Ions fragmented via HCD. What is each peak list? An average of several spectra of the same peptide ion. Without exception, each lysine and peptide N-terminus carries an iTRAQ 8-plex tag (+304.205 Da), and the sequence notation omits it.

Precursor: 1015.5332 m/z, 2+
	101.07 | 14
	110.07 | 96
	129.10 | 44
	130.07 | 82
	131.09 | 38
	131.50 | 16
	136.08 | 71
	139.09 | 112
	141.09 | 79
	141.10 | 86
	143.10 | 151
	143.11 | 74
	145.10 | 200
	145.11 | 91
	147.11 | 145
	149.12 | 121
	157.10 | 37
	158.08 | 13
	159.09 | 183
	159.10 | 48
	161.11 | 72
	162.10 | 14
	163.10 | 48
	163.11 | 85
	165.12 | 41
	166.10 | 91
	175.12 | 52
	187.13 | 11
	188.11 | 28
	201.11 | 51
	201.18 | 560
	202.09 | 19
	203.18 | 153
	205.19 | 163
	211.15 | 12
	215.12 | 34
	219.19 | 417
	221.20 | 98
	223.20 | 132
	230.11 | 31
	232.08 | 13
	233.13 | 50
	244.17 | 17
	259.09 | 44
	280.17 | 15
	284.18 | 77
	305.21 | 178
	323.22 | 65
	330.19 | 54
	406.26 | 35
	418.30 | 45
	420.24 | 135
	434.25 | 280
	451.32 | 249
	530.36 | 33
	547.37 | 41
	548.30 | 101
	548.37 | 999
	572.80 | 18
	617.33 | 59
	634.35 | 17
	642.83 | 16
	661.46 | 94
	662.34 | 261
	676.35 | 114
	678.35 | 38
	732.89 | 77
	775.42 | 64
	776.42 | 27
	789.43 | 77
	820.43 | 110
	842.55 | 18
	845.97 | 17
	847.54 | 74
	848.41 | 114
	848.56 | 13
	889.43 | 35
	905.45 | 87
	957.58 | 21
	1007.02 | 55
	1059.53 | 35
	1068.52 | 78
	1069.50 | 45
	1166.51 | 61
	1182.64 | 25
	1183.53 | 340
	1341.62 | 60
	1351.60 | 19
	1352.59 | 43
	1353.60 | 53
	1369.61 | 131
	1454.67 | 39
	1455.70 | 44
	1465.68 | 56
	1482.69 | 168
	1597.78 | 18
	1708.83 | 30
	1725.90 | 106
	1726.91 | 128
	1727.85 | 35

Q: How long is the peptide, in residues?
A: Length: 11 residues.

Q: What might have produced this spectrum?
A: ENNWGYDWLPK (confident, 99%)

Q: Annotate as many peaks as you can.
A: Imm-Y = 136.08 | Imm-W = 159.09 | internal LP = 211.15 | intact tag = 305.21 | a1 = 406.26 | b1 = 434.25 | y1 = 451.32 | y2-H2O = 530.36 | b2 = 548.30 | y2 = 548.37 | a3 = 634.35 | y3 = 661.46 | b3 = 662.34 | y8-NH3++ = 676.35 | y9-H2O++ = 732.89 | a4 = 820.43 | y4 = 847.54 | b4 = 848.41 | y4 13C = 848.56 | b5 = 905.45 | precursor-NH3++ = 1007.02 | b6 = 1068.52 | b6 13C = 1069.50 | b7-NH3 = 1166.51 | y7 = 1182.64 | b7 = 1183.53 | a8 = 1341.62 | b8-H2O = 1351.60 | b8-NH3 = 1352.59 | b8-NH3 13C = 1353.60 | b8 = 1369.61 | b9-NH3 = 1465.68 | b9 = 1482.69

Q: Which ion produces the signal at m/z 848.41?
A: At m/z 848.41: b4, corresponding to the first 4 residues (ENNW), charge 1+.